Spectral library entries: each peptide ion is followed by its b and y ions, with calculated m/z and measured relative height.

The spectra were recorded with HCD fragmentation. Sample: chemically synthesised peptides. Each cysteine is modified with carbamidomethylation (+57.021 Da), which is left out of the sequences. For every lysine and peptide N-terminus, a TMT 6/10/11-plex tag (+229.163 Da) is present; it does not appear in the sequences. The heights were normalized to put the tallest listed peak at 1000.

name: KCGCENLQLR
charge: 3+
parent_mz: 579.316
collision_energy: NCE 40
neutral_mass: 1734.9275
peak|M/Z|rel_int|annotation
1|175.119|600|y(1)
2|288.203|80|y(2)
3|294.218|70|b(1)²⁺
4|374.233|60|b(2)²⁺
5|402.744|90|b(3)²⁺
6|416.262|70|y(3)
7|482.759|200|b(4)²⁺
8|529.346|70|y(4)
9|547.280|330|b(5)²⁺
10|587.428|30|b(1)
11|604.302|1000|b(6)²⁺
12|643.389|170|y(5)
13|660.844|240|b(7)²⁺
14|724.873|150|b(8)²⁺
15|772.431|70|y(6)
16|781.415|110|b(9)²⁺
17|932.462|60|y(7)
18|989.483|120|y(8)
19|1093.553|10|b(5)
20|1149.514|200|y(9)
21|1207.596|40|b(6)
22|1320.680|10|b(7)
//

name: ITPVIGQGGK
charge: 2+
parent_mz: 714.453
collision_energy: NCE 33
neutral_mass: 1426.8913
peak|M/Z|rel_int|annotation
1|343.254|840|b(1)
2|376.276|90|y(1)
3|394.745|10|y(6)²⁺
4|433.297|110|y(2)
5|444.302|1000|b(2)
6|490.319|270|y(3)
7|492.806|110|y(8)²⁺
8|543.329|90|y(9)²⁺
9|618.377|120|y(4)
10|640.423|310|b(4)
11|675.399|690|y(5)
12|753.507|260|b(5)
13|788.483|350|y(6)
14|810.529|60|b(6)
15|887.551|60|y(7)
16|938.587|80|b(7)
17|984.604|900|y(8)
18|995.609|20|b(8)
19|1052.630|30|b(9)
20|1085.652|440|y(9)
//

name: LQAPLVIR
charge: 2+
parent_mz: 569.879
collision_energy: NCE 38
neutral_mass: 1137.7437
peak|M/Z|rel_int|annotation
1|175.119|1000|y(1)
2|288.203|80|y(2)
3|299.208|10|y(5)²⁺
4|343.254|380|b(1)
5|387.271|40|y(3)
6|471.313|330|b(2)
7|500.355|10|y(4)
8|542.350|630|b(3)
9|597.408|170|y(5)
10|639.403|40|b(4)
11|668.445|140|y(6)
12|752.487|430|b(5)
13|796.504|260|y(7)
14|851.555|280|b(6)
15|964.639|70|b(7)
//

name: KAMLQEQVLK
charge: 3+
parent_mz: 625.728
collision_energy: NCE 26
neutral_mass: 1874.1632
peak|M/Z|rel_int|annotation
1|294.218|37|b(1)²⁺
2|376.276|444|y(1)
3|395.257|185|b(3)²⁺
4|451.799|222|b(4)²⁺
5|489.360|815|y(2)
6|515.828|519|b(5)²⁺
7|580.349|778|b(6)²⁺
8|588.428|370|y(3)
9|644.378|1000|b(7)²⁺
10|644.878|519|y(9)²⁺
11|693.913|926|b(8)²⁺
12|716.487|333|y(4)
13|750.455|370|b(9)²⁺
14|845.529|259|y(5)
15|973.588|148|y(6)
16|1030.648|74|b(5)
//

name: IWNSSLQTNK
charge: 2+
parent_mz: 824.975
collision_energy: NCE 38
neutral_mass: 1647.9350
peak|M/Z|rel_int|annotation
1|343.254|1000|b(1)
2|376.276|860|y(1)
3|490.319|290|y(2)
4|529.334|250|b(2)
5|591.366|380|y(3)
6|643.377|260|b(3)
7|719.425|240|y(4)
8|730.409|170|b(4)
9|817.441|350|b(5)
10|832.509|100|y(5)
11|919.541|140|y(6)
12|930.525|140|b(6)
13|1006.573|150|y(7)
14|1058.583|120|b(7)
15|1120.616|130|y(8)
16|1159.631|50|b(8)
17|1273.674|40|b(9)
18|1306.695|190|y(9)
//

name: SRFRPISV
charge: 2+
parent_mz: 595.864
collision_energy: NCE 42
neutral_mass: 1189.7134
peak|M/Z|rel_int|annotation
1|118.086|321|y(1)
2|205.118|1000|y(2)
3|317.202|264|b(1)
4|388.740|849|b(4)²⁺
5|415.255|490|y(4)
6|437.266|321|b(5)²⁺
7|437.767|226|y(7)²⁺
8|473.303|566|b(2)
9|493.809|717|b(6)²⁺
10|537.325|868|b(7)²⁺
11|571.356|189|y(5)
12|620.372|377|b(3)
13|718.425|566|y(6)
//

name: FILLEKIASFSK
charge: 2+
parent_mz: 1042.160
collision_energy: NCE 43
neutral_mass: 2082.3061
peak|M/Z|rel_int|annotation
1|376.276|430|y(1)
2|377.239|1000|b(1)
3|463.308|300|y(2)
4|490.323|780|b(2)
5|601.899|110|b(6)²⁺
6|603.407|730|b(3)
7|610.376|100|y(3)
8|619.897|60|y(7)²⁺
9|658.441|50|b(7)²⁺
10|693.960|50|b(8)²⁺
11|697.408|240|y(4)
12|716.491|260|b(4)
13|768.445|280|y(5)
14|845.533|340|b(5)
15|881.529|140|y(6)
16|1202.791|180|b(6)
17|1367.830|70|y(8)
//

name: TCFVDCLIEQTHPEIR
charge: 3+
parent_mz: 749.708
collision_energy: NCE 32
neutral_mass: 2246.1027
peak|M/Z|rel_int|annotation
1|175.119|200|y(1)
2|288.203|340|y(2)
3|326.182|120|y(5)²⁺
4|331.218|50|b(1)
5|376.706|60|y(6)²⁺
6|417.246|50|y(3)
7|440.735|30|y(7)²⁺
8|491.249|130|b(2)
9|505.257|140|y(8)²⁺
10|514.298|1000|y(4)
11|561.799|150|y(9)²⁺
12|618.341|20|y(10)²⁺
13|638.317|380|b(3)
14|651.357|450|y(5)
15|698.356|60|y(11)²⁺
16|737.385|360|b(4)
17|752.405|460|y(6)
18|852.412|590|b(5)
19|867.413|70|b(12)²⁺
20|880.464|450|y(7)
21|980.461|110|b(14)²⁺
22|1009.506|950|y(8)
23|1012.443|680|b(6)
24|1037.003|40|b(15)²⁺
25|1122.590|390|y(9)
26|1125.527|690|b(7)
27|1235.674|70|y(10)
28|1238.611|230|b(8)
29|1367.654|110|b(9)
30|1395.705|30|y(11)
31|1495.712|60|b(10)
32|1596.760|50|b(11)
//